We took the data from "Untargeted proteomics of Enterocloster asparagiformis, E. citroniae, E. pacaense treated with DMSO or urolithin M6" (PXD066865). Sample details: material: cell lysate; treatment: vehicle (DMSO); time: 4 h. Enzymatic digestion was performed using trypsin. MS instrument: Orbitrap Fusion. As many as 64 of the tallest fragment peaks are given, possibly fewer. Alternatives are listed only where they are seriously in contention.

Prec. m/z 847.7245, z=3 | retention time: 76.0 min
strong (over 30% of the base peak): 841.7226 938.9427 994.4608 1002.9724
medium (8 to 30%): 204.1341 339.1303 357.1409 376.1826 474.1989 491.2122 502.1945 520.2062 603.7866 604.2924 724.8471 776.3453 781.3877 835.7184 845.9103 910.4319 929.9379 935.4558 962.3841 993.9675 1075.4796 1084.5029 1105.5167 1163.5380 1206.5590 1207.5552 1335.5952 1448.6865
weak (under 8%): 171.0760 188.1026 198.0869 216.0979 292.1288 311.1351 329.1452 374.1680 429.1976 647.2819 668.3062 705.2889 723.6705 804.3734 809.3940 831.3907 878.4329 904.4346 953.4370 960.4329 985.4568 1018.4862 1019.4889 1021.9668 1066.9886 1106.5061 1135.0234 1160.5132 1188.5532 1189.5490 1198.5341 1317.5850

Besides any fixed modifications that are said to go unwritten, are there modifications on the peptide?
Yes. To be listed: deamidation on N20.

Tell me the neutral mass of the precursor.
It comes to 2540.152 Da, via (m/z − 1.00728) × 3.

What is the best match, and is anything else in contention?
1) QSGTYQGEEILETSNKGDIN[+0.9840]GDGK: 99%

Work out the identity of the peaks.
prec-H2O+++ = 841.72, y18++ = 938.94, y19-NH3++ = 994.46, y19++ = 1002.97, b4-NH3+ = 357.14, y20++ = 1084.50, y2+ = 204.13, b11+ isotope = 1207.56, y4+ = 376.18, y22++ = 1163.54, y8+ = 776.35, y6+ = 604.29, b10-H2O+ = 1075.48, b11+ = 1206.56, y14++ = 724.85, y12++ = 603.79, b12+ = 1335.60, y15++ = 781.39, y16++ = 845.91, y19-H2O++ = 993.97, y14+ = 1448.69, y11+ = 1105.52, y18-H2O++ = 929.94, y5+ = 491.21, b5-NH3+ = 520.21, y17++ = 910.43, b9-H2O+ = 962.38, b2+ = 216.10, b12-H2O+ = 1317.59, b22-H2O++ = 1160.51, internal YQ = 292.13, y9+ = 904.43, b2-H2O+ = 198.09, a2+ = 188.10, y13++ = 668.31, b11-NH3+ = 1189.55, b18-H2O++ = 960.43, y21++ = 1135.02, internal GEEI = 429.20, y10+ isotope = 1019.49, b6-H2O+ = 647.28, b4+ = 374.17, b7-NH3+ = 705.29, b11-H2O+ = 1188.55, y10+ = 1018.49, y23-NH3++ = 1198.53